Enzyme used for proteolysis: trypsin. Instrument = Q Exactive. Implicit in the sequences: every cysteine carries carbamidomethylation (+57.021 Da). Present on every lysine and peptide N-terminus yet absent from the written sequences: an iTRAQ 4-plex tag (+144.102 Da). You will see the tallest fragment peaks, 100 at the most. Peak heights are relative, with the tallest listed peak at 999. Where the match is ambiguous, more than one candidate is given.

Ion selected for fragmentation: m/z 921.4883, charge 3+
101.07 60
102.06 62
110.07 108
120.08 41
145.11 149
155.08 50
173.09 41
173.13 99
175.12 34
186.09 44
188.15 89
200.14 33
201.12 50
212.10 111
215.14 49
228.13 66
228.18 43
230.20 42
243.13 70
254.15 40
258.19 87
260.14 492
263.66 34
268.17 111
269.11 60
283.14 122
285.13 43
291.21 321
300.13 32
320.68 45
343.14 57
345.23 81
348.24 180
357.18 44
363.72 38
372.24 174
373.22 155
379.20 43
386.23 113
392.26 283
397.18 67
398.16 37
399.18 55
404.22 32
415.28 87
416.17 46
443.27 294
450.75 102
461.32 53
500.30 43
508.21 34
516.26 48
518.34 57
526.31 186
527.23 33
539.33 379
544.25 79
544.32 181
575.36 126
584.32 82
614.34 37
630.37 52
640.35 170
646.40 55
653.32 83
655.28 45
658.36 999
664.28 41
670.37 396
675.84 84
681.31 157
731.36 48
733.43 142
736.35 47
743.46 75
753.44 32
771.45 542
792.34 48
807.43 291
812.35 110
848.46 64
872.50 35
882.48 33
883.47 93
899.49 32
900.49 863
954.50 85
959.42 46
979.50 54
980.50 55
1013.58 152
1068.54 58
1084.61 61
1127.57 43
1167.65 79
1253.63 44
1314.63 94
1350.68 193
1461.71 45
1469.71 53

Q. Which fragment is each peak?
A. y1 +K at 291.21, y2 +T at 392.26, y3 +F at 539.33, y4 +M at 670.37, y5 +H at 807.43, y5++ at 404.22, y6 +F at 954.50, y7 +N at 1068.54, y9 +GQ at 1253.63, y10 +P at 1350.68, y10++ at 675.84, b1 +L at 258.19, b2 +N at 372.24, b3 +A at 443.27, b4 +T at 544.32, b5 +N at 658.36, b6 +I at 771.45, b7 +E at 900.49, b8 +L at 1013.58, b9 +A at 1084.61, y11-NH3 at 1461.71, y11-NH3++ at 731.36, b4-H2O at 526.31, b5-H2O at 640.35, b6-H2O at 753.44, b7-H2O at 882.48, b7-NH3 at 883.47, b10-H2O at 1167.65, a1 at 230.20, a3 at 415.28, a5 at 630.37, a6 at 743.46, a7 at 872.50, PG internal at 155.08, AT internal at 173.09, TV-CO internal at 173.13, NA internal at 186.09, NI-CO internal at 200.14, TV internal at 201.12, IE-CO internal at 215.14, NI internal at 228.13, IE internal at 243.13, HM internal at 269.11, QPG internal at 283.14, FH internal at 285.13, GQN internal at 300.13, NIE internal at 357.18, PGQN internal at 397.18, NFH internal at 399.18, FHM internal at 416.17, PGQNF internal at 544.25, PGQNFH internal at 681.31, imm. Q at 101.07, imm. E at 102.06, imm. H at 110.07, imm. F at 120.08, tag ion at 145.11

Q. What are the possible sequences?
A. LNATNIELATVQPGQNFHMFTK - 99%